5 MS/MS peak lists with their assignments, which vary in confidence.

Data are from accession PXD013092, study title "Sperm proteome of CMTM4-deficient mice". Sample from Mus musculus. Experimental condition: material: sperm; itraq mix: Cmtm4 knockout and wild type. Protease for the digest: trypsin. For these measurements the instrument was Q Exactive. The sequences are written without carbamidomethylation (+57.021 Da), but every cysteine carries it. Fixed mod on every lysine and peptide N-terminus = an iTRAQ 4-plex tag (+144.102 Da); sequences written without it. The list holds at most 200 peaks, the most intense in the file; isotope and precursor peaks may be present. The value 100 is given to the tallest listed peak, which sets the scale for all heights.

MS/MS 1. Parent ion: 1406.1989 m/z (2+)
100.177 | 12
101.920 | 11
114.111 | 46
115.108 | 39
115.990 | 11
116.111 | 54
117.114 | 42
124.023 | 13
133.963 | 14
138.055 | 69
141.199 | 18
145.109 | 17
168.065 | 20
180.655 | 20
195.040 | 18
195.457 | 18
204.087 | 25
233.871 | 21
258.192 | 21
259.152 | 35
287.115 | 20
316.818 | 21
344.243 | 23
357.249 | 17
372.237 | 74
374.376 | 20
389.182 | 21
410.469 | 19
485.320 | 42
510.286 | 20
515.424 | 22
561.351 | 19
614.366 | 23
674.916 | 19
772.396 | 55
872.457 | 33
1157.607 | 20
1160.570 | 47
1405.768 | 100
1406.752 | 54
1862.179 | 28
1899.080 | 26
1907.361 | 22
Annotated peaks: 772.40 [y7] | 1160.57 [y10] | 259.15 [b1] | 372.24 [b2] | 485.32 [b3] | 614.37 [b4] | 872.46 [b7] | 1157.61 [b9] | 344.24 [a2] | 389.18 [int PYQ] | 145.11 [tag ion] | 114.11 [reporter ion] | 115.11 [reporter ion] | 116.11 [reporter ion] | 117.11 [reporter ion]
What it could be:
* NLLENSGWVTQYTPYQPEVSQGR via the M+1 peak: 0.90

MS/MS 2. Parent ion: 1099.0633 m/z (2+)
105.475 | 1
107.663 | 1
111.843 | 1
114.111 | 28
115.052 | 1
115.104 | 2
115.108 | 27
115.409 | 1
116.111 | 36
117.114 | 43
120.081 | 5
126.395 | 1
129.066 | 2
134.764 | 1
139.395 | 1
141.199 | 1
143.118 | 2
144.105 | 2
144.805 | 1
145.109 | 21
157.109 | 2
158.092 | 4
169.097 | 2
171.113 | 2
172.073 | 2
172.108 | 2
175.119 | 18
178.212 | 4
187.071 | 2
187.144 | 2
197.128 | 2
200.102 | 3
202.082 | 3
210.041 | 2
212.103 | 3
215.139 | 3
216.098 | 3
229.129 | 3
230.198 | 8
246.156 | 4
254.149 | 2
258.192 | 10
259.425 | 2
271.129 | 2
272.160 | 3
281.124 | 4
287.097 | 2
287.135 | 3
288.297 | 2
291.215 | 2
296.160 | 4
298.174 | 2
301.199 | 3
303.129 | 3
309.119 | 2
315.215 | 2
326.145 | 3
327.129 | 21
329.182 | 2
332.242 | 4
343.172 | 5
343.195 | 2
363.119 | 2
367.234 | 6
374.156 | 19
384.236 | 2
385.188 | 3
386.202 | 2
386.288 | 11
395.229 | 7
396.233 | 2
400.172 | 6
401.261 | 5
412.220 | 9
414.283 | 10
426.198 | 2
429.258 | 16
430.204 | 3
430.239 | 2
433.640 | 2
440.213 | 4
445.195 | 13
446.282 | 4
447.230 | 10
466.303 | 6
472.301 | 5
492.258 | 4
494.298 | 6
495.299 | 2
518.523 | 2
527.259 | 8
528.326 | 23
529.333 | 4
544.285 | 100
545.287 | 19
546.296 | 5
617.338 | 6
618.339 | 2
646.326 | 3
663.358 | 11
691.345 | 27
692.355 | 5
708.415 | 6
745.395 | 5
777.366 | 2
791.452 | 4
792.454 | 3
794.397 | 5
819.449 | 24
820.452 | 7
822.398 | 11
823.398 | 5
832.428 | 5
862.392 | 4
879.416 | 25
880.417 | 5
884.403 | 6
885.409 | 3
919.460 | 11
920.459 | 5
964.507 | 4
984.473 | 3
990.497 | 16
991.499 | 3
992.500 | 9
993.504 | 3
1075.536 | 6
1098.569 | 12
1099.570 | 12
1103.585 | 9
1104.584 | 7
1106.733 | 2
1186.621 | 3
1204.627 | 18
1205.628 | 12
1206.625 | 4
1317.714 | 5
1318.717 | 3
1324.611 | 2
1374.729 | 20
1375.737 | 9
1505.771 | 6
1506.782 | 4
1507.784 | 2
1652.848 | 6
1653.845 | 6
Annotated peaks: 175.12 [y1] | 246.16 [y2] | 447.23 [y4] | 617.34 [y6] | 745.40 [y7] | 832.43 [y8] | 919.46 [y9] | 990.50 [y10] | 1103.59 [y11] | 1204.63 [y12] | 1317.71 [y13] | 1374.73 [y14] | 1505.77 [y15] | 1652.85 [y16] | 258.19 [b1] | 315.22 [b2] | 429.26 [b3] | 544.29 [b4] | 822.40 [b6] | 879.42 [b7] | 992.50 [b8] | 157.11 [y1-H2O] | 158.09 [y1-NH3] | 229.13 [y2-NH3] | 343.17 [y3-NH3] | 430.20 [y4-NH3] | 1186.62 [y12-H2O] | 527.26 [b4-NH3] | 862.39 [b7-NH3] | 1075.54 [b9-H2O] | 230.20 [a1] | 401.26 [a3] | 794.40 [a6] | 964.51 [a8] | 1098.57 [precursor(2+)] | 143.12 [int GI-CO] | 171.11 [int GI] | 172.07 [int GN] | 172.11 [int QA-CO] | 187.14 [int IT-CO] | 197.13 [int IT-H2O] | 200.10 [int QA] | 202.08 [int SN] | 215.14 [int IT] | 216.10 [int SQ] | 254.15 [int GIT-H2O] | 272.16 [int GIT] | 287.10 [int GND] | 287.14 [int SQA] | 303.13 [int SSQ] | 386.20 [int SQAV] | 120.08 [immonium F] | 145.11 [tag ion] | 114.11 [reporter ion] | 115.10 [reporter ion] | 115.11 [reporter ion] | 116.11 [reporter ion] | 117.11 [reporter ion] | 545.29 [b4 13C] | 618.34 [y6 13C] | 823.40 [b6 13C] | 880.42 [b7 13C] | 920.46 [y9 13C] | 991.50 [y10 13C] | 993.50 [b8 13C] | 1104.58 [y11 13C] | 1205.63 [y12 13C] | 1206.63 [y12 13C2] | 1318.72 [y13 13C] | 1375.74 [y14 13C] | 1506.78 [y15 13C] | 1507.78 [y15 13C2] | 1653.85 [y16 13C]
What it could be:
* LGNDFMGITLASSQAVSNAR via the M+1 peak: 0.99

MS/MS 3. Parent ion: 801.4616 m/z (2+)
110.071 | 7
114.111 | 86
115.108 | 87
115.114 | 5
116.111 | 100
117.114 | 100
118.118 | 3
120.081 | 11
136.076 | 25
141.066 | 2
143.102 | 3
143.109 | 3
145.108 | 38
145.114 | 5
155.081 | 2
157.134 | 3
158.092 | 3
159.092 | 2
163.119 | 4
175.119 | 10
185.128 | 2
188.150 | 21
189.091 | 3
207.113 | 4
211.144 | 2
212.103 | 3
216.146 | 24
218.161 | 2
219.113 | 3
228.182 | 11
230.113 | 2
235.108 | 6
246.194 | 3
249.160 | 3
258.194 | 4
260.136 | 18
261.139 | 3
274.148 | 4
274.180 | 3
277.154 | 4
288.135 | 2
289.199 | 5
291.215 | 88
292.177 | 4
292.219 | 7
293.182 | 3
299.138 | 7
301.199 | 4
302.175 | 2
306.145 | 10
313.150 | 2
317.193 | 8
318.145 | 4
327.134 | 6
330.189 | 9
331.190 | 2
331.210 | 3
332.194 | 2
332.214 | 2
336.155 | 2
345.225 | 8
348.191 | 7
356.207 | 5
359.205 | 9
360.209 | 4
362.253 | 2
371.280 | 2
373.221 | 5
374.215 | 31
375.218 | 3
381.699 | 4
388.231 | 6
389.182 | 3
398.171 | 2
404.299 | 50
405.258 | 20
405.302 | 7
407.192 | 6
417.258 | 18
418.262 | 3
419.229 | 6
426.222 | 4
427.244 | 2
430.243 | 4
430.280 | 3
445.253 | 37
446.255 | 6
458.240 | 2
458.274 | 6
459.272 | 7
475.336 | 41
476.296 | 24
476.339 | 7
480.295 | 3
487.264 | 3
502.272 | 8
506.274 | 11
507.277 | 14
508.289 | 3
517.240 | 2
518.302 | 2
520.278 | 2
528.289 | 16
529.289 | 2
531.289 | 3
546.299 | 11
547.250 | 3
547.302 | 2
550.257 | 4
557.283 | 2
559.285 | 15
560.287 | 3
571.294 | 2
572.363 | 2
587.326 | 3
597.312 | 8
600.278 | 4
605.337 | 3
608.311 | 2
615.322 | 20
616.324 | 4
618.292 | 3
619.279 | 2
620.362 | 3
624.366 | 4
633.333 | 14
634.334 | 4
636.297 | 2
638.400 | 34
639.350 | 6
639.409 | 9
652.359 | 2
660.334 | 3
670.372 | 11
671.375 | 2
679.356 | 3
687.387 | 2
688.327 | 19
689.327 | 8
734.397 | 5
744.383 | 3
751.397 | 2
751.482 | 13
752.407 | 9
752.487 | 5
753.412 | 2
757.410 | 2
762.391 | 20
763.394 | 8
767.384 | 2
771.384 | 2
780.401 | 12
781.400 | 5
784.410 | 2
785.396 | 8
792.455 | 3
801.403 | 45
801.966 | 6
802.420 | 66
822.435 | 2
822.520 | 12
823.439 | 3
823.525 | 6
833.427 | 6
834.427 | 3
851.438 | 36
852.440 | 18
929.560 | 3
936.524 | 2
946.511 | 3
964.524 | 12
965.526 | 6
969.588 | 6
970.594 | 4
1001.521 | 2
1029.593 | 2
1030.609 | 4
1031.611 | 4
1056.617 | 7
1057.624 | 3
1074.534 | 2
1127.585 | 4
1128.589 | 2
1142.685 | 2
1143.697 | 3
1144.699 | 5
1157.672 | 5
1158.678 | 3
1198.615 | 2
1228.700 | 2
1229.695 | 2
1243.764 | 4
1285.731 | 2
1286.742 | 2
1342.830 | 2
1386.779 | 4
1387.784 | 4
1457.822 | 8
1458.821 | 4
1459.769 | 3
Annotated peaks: 291.22 [y1] | 404.30 [y2] | 475.34 [y3] | 638.40 [y4] | 751.48 [y5] | 822.52 [y6] | 969.59 [y7] | 1056.62 [y8] | 1157.67 [y9] | 1228.70 [y10] | 1285.73 [y11] | 1386.78 [y12] | 216.15 [b1] | 317.19 [b2] | 374.22 [b3] | 445.25 [b4] | 546.30 [b5] | 633.33 [b6] | 780.40 [b7] | 851.44 [b8] | 964.52 [b9] | 1127.59 [b10] | 1198.62 [b11] | 356.21 [b3-H2O] | 427.24 [b4-H2O] | 528.29 [b5-H2O] | 615.32 [b6-H2O] | 762.39 [b7-H2O] | 833.43 [b8-H2O] | 946.51 [b9-H2O] | 188.15 [a1] | 289.20 [a2] | 417.26 [a4] | 518.30 [a5] | 605.34 [a6] | 752.41 [a7] | 823.44 [a8] | 936.52 [a9] | 792.46 [precursor-H2O(2+)] | 157.13 [int AL-CO] | 185.13 [int AL] | 207.11 [int SF-CO] | 212.10 [int TGA-H2O] | 219.11 [int FA] | 230.11 [int TGA] | 235.11 [int SF] | 249.16 [int LY-CO] | 277.15 [int LY] | 288.14 [int SFA-H2O] | 306.15 [int SFA] | 318.15 [int TSF-H2O] | 332.19 [int FAL] | 336.16 [int TSF] | 348.19 [int ALY] | 407.19 [int ATSF] | 419.23 [int SFAL] | 120.08 [immonium F] | 136.08 [immonium Y] | 145.11 [tag ion] | 114.11 [reporter ion] | 115.11 [reporter ion] | 115.11 [reporter ion] | 116.11 [reporter ion] | 117.11 [reporter ion] | 118.12 [reporter ion 13C] | 292.22 [y1 13C] | 375.22 [b3 13C] | 405.30 [y2 13C] | 418.26 [a4 13C] | 446.26 [b4 13C] | 476.34 [y3 13C] | 529.29 [b5-H2O 13C] | 547.30 [b5 13C] | 616.32 [b6-H2O 13C] | 634.33 [b6 13C] | 639.41 [y4 13C] | 752.49 [y5 13C] | 753.41 [a7 13C] | 763.39 [b7-H2O 13C] | 781.40 [b7 13C] | 823.53 [y6 13C] | 834.43 [b8-H2O 13C] | 852.44 [b8 13C] | 965.53 [b9 13C] | 970.59 [y7 13C] | 1057.62 [y8 13C] | 1128.59 [b10 13C] | 1158.68 [y9 13C] | 1229.70 [y10 13C] | 1286.74 [y11 13C] | 1387.78 [y12 13C]
What it could be:
* ATGATSFALYALK: 0.99

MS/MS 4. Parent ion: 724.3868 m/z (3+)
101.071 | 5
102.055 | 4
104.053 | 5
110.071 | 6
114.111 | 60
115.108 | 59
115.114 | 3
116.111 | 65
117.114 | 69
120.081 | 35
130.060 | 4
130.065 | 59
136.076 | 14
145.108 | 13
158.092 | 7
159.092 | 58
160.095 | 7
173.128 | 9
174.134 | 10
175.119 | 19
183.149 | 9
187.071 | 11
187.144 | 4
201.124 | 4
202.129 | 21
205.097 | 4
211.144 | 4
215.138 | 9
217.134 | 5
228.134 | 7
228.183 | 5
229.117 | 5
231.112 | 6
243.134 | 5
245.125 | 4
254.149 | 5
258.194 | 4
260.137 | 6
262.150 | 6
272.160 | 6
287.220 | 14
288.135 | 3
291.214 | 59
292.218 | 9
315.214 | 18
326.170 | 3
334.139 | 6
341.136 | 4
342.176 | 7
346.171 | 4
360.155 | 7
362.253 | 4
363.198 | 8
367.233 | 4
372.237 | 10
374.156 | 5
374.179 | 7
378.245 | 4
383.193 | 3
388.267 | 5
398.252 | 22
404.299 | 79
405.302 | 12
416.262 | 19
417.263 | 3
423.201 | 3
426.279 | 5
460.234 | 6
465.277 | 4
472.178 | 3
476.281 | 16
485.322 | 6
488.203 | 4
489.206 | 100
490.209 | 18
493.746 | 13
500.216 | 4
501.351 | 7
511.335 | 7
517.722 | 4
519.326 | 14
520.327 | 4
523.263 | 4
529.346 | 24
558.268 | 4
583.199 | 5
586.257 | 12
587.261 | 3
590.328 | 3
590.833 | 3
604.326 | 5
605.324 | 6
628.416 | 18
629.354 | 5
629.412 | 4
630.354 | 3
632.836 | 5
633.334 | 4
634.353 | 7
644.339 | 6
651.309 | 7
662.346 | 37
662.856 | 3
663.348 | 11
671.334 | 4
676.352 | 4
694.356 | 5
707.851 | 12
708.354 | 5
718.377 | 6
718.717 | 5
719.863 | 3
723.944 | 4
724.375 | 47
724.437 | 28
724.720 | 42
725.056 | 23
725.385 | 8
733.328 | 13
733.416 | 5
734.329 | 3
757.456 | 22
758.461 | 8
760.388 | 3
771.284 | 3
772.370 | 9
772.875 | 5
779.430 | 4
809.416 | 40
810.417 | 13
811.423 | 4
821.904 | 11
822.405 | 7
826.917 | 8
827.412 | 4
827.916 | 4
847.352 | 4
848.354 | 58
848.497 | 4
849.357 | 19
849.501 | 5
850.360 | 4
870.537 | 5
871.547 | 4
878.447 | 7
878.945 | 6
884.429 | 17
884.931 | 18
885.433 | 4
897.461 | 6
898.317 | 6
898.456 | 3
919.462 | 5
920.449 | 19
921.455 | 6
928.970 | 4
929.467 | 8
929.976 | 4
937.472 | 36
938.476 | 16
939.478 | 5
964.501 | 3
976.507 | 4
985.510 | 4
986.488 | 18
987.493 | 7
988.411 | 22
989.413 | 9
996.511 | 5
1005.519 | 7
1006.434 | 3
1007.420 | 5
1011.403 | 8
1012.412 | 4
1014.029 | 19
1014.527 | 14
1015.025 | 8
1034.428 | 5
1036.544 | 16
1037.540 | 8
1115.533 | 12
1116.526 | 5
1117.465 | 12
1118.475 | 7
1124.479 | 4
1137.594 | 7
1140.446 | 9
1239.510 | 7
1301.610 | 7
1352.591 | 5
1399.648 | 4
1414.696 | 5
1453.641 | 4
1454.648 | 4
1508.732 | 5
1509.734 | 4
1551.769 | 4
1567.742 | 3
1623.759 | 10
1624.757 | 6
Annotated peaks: -
What it could be: no reliable match

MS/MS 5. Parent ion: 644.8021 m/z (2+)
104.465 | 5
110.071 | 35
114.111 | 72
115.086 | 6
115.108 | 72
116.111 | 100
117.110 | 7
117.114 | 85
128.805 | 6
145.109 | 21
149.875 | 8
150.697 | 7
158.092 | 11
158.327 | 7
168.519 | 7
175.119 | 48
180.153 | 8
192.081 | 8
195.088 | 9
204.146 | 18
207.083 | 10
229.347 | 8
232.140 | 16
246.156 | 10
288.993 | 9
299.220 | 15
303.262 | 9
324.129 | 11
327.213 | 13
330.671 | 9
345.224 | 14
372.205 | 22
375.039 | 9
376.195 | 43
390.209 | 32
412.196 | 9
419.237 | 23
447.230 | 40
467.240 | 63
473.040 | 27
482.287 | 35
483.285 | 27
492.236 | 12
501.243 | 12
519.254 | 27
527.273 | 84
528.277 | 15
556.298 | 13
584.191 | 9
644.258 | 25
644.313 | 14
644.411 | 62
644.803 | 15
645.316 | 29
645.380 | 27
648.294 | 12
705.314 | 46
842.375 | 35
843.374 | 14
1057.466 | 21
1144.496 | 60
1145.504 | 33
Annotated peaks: 175.12 [y1] | 246.16 [y2] | 390.21 [y4] | 519.25 [y5] | 648.29 [y6] | 705.31 [y7] | 842.38 [y8] | 1057.47 [y11] | 232.14 [b1] | 376.20 [b3] | 447.23 [b4] | 158.09 [y1-NH3] | 501.24 [y5-H2O] | 204.15 [a1] | 419.24 [a4] | 644.80 [precursor(2+)] | 195.09 [int HG] | 324.13 [int HGE] | 110.07 [immonium H] | 145.11 [tag ion] | 114.11 [reporter ion] | 115.11 [reporter ion] | 116.11 [reporter ion] | 117.11 [reporter ion] | 117.11 [reporter ion] | 843.37 [y8 13C]
What it could be:
* SSGAHGEEGSAR: 0.99